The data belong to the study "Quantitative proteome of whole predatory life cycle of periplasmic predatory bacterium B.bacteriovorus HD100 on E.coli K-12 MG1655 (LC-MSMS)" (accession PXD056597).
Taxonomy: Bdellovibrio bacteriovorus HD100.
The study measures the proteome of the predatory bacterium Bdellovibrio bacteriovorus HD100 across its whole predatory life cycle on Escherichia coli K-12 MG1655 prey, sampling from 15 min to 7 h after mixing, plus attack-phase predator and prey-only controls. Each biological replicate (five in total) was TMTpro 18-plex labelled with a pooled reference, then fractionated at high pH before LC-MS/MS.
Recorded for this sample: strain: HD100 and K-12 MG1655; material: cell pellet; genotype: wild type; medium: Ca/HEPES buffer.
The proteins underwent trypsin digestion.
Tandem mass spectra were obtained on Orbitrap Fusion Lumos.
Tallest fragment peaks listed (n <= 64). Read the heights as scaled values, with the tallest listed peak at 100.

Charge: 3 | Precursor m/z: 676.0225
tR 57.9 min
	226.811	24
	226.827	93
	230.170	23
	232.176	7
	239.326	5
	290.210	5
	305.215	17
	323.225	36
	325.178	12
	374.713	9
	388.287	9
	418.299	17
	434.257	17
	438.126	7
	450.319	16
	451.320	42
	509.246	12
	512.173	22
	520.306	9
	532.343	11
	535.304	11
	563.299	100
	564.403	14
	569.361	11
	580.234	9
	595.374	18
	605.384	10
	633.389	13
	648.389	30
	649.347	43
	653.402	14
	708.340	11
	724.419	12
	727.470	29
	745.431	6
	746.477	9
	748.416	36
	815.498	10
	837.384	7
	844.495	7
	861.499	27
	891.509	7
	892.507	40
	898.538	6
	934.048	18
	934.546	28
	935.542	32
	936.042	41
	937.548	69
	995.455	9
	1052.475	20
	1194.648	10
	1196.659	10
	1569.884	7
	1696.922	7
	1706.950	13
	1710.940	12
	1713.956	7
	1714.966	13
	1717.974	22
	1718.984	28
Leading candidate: [TMTpro]-SQEVLIGSAEQAGGGYR, 90%
Molecular formula: C80[13C]7H141N23[15N]2O30
Calculated monoisotopic mass: 2025.0452 Da
Error: +0.2 ppm
Cleavages seen: 9 of 16
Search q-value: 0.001
Protein match: Uncharacterized protein (Bd3181, Q6MIH6)
Position in protein: 115-131
Assignments: 509.246 y5; 708.340 y7; 837.384 y8; 995.455 y10; 1052.475 y11; 520.306 b2; 649.347 b3; 748.416 b4; 861.499 b5; 305.215 intact tag